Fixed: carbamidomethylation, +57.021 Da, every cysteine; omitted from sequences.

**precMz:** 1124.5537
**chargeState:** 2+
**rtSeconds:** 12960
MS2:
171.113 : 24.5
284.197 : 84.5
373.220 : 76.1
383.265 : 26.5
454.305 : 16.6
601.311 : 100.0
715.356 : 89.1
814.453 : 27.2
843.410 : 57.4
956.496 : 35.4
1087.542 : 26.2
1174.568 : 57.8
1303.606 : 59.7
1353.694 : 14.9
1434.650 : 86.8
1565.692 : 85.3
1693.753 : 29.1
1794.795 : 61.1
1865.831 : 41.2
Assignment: AVIVATQMMESMIQNPMPTR
Est. probability: 0.99
Molecular formula: C94H162N26O29S4 | Precursor neutral mass: 2247.093 Da
Explained peaks: 373.220 [y3], 601.311 [y5], 715.356 [y6], 843.410 [y7], 956.496 [y8], 1087.542 [y9], 1174.568 [y10], 1303.606 [y11], 1434.650 [y12], 1565.692 [y13], 1693.753 [y14], 1794.795 [y15], 1865.831 [y16], 171.113 [b2], 284.197 [b3], 383.265 [b4], 454.305 [b5], 814.453 [b8]

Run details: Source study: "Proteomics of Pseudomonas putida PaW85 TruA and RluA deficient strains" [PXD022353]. Sample origin: Pseudomonas putida KT2440. The proteins were cleaved with trypsin. Data acquired on LTQ Orbitrap XL.